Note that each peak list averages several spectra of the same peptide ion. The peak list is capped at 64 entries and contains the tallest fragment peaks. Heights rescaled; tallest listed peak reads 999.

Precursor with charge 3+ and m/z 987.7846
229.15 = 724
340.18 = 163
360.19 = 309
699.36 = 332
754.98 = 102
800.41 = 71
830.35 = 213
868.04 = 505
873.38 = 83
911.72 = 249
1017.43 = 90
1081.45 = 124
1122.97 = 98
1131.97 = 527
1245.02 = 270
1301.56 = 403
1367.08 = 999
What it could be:
#1 RPEEIGAGDQGHMFGYATDETPELMPL (prob. 60%)
Fragment assignments: y2 (229.15), int(PEL) (340.18), y3 (360.19), y6 (699.36), y7 (800.41), b16++ (873.38), b20++ (1081.45), b21-H2O++ (1122.97), b21++ (1131.97), b23++ (1245.02), b24++ (1301.56), b25++ (1367.08)

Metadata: The origin of the sample is Zea mays. Ion dissociation was performed by CID.